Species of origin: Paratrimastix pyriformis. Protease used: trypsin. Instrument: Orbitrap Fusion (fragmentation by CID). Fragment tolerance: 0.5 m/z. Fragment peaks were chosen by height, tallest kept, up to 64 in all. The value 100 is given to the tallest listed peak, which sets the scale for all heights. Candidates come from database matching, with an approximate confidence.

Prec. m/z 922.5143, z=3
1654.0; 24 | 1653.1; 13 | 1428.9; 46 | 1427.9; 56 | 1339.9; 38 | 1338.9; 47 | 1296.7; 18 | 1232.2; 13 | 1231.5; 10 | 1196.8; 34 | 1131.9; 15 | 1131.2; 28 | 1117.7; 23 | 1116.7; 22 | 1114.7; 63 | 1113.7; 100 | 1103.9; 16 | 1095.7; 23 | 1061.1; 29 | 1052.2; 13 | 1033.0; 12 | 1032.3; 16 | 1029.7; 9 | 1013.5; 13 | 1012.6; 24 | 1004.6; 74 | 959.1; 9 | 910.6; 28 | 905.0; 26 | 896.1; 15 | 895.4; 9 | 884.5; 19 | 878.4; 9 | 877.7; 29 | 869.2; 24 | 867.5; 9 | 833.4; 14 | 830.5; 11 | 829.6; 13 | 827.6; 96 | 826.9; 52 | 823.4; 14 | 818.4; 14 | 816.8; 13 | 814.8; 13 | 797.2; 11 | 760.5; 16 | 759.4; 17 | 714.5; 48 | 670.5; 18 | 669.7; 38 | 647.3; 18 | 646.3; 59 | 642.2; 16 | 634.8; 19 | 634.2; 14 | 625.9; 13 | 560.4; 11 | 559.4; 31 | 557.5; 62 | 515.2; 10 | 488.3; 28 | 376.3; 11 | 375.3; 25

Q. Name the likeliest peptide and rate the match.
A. (tmt)-AVLELEQTPGAPTLSAQALSALAER
Estimated confidence: very strong

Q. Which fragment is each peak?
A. y3 (375.3), y4 (488.3), b8 2+ (557.5), y5 (559.4), y5 M+1 (560.4), y6 (646.3), y6 M+1 (647.3), y14 2+ (714.5), y7 (759.4), b14-H2O 2+ (816.8), y17 2+ (826.9), y8 (830.5), b15 2+ (869.2), y18 2+ (877.7), b6 (884.5), b7 (1012.6), b7 M+1 (1013.5), y10 (1029.7), b8 (1113.7), b8 M+1 (1114.7), y11 (1116.7), b11 (1338.9), b11 M+1 (1339.9), y14 (1427.9), y14 M+1 (1428.9), y17 (1653.1)